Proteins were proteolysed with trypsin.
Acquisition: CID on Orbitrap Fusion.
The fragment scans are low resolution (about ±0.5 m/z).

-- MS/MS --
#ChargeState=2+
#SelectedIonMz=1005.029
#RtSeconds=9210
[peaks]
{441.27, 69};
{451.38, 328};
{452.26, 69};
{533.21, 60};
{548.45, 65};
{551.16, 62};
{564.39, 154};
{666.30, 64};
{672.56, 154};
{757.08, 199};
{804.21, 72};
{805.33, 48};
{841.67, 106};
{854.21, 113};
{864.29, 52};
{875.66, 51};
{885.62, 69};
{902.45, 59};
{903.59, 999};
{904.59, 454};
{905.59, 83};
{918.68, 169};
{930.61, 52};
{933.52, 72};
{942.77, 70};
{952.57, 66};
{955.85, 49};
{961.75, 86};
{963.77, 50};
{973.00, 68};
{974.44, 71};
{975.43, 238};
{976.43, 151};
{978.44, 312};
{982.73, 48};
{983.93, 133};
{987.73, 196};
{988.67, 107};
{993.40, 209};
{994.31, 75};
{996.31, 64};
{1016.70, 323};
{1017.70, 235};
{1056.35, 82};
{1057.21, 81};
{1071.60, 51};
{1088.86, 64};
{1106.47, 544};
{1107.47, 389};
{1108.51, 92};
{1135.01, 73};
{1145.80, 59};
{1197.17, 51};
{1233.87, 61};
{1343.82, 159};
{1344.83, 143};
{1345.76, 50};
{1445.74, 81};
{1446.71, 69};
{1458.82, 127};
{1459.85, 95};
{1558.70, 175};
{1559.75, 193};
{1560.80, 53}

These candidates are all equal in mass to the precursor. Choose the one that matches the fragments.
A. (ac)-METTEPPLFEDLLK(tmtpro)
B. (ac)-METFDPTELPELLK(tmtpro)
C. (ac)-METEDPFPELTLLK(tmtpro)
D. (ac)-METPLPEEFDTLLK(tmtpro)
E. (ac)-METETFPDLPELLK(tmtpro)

The answer is B. b and y ions with a match: 7 for A, 17 for B, 7 for C, 6 for D and 11 for E.

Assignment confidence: confident
Fragment assignments:
451.38 → y1
452.26 → y1 M+1
533.21 → b4-18
551.16 → b4
564.39 → y2
666.30 → b5
672.56 → y9^2+
854.21 → y12^2+
864.29 → b7
885.62 → y5-18
903.59 → y5
904.59 → y5 M+1
918.68 → y13^2+
975.43 → b8-18
976.43 → b8-18 M+1
993.40 → b8
994.31 → b8 M+1
1016.70 → y6
1017.70 → y6 M+1
1106.47 → b9
1107.47 → b9 M+1
1145.80 → y7
1343.82 → y9
1344.83 → y9 M+1
1445.74 → b12
1446.71 → b12 M+1
1458.82 → y10
1459.85 → y10 M+1
1558.70 → b13
1559.75 → b13 M+1